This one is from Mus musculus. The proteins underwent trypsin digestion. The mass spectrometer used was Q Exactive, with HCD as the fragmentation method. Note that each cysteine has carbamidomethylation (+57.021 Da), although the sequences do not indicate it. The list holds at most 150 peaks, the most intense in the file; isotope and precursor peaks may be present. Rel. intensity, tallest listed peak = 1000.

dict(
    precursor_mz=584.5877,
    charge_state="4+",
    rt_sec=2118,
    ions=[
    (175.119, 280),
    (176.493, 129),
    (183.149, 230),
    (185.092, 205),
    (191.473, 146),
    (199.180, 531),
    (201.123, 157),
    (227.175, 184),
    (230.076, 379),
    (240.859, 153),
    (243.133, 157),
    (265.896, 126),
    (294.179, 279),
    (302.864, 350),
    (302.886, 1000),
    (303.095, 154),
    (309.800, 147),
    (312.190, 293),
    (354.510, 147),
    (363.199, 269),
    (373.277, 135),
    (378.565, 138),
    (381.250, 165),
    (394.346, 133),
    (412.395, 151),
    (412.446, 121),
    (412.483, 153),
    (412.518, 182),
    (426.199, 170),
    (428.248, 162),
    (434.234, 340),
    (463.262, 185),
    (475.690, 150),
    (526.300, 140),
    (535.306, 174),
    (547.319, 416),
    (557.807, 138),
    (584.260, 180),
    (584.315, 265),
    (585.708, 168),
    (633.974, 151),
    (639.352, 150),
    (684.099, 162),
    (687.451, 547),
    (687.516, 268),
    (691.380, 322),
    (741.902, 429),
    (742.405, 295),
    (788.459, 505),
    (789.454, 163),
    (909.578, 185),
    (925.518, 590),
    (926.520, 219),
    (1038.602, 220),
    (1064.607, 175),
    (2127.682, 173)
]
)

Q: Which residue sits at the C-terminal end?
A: R (arginine).

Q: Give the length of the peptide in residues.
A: 21 amino acid residues.

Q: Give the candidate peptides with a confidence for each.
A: LLTPITTLTSQQIHQILASTR 99%

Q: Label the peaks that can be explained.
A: 175.119: y1; 363.199: y3; 434.234: y4; 547.319: y5; 788.459: y7; 925.518: y8; 463.262: y8++; 1038.602: y9; 691.380: y12++; 741.902: y13++; 227.175: b2; 639.352: y11-NH3++; 199.180: a2; 294.179: int LTP-H2O; 312.190: int LTP; 742.405: y13++ iso1; 926.520: y8 iso1